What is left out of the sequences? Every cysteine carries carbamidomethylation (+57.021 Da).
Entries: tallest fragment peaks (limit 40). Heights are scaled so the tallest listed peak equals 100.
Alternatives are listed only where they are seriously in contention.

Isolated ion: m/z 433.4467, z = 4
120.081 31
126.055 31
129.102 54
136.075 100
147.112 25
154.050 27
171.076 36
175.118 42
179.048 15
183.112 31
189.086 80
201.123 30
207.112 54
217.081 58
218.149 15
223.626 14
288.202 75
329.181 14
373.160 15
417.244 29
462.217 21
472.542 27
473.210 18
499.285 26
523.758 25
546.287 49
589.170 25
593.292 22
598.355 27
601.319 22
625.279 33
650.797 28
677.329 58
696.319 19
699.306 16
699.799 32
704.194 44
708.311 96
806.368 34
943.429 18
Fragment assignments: y11 2+ (708.311), a2 (189.086), y2 (288.202), y5 (677.329), b2 (217.081), y4 (546.287), y1 (175.118), y6 (806.368), y11-NH3 2+ (699.799), y3 (417.244), y10 2+ (650.797), y11 3+ (472.542), y7 (943.429), y11-H2O 2+ (699.306)
First choice: SEVN[Deamidated]DKNHEMEEIR - strong; alternatively SEVNDKN[Deamidated]HEMEEIR - very weak
These differ only in where the modification sits.
Modifications: deamidation on N4 | Monoisotopic mass: 1729.7577 Da | Share of listed intensity explained: 45% | Backbone bonds with an ion: 10 of 13 | Protein match: Structural maintenance of chromosomes protein 1A (SMC1A, Q14683) | Species: Homo sapiens | Measured neutral mass: 1729.758 Da | Order taken from the database: S1-E2, D5-N7

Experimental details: Sample: Homo sapiens. Sample conditions: strain: K562; treatment: none (nuclear proteome); extract: nuclear extract, FASP digest; method: label-free, SAX fractionation; fraction: SAX pH 4. Enzymatic digestion was performed using trypsin. Fragment ions were generated by HCD.